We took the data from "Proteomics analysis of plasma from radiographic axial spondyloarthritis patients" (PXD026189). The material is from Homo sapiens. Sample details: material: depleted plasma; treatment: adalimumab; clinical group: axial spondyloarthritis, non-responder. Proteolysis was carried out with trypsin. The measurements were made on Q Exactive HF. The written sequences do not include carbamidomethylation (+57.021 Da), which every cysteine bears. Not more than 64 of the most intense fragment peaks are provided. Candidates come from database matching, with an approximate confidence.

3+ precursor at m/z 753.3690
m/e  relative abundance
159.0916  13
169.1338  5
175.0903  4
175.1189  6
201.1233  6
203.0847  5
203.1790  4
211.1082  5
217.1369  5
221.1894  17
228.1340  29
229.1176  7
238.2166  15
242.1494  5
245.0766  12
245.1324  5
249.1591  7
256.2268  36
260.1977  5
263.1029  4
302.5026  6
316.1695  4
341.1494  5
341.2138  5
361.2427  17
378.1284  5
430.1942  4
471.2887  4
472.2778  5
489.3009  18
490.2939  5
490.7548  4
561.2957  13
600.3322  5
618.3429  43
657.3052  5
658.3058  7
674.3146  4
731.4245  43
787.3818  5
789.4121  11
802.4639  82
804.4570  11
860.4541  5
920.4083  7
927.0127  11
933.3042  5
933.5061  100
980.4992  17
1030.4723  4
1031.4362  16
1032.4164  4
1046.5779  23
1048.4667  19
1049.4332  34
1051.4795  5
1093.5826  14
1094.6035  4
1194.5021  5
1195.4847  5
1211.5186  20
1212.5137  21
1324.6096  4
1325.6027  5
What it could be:
#1 VQLSN(+0.98)DFDEYIMAIEQTIK: good
Modified residues: deamidation on N5
Precursor mass error: +1.2 ppm
Explained intensity: 65%
Bonds covered: 13 of 18
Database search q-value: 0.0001
Species: Homo sapiens
Order not shown by the fragments: V1-Q2, S4-D6, F7-D8, I18-K19
Fragment annotation:
260.1977,y2
361.2427,y3
489.3009,y4
618.3429,y5
731.4245,y6
802.4639,y7
933.5061,y8
1046.5779,y9
228.1340,b2
341.2138,b3
658.3058,b6
920.4083,b8
1049.4332,b9
1212.5137,b10
1325.6027,b11
471.2887,y4-H2O
472.2778,y4-NH3
600.3322,y5-H2O
211.1082,b2-NH3
1031.4362,b9-H2O
1032.4164,b9-NH3
1194.5021,b10-H2O
1195.4847,b10-NH3
175.0903,MA-CO internal
201.1233,LS internal
203.0847,MA internal
217.1369,IM-CO internal
242.1494,QL internal
245.0766,DE internal
245.1324,IM internal
263.1029,DF internal
316.1695,IMA internal
378.1284,N(+0.98)DF internal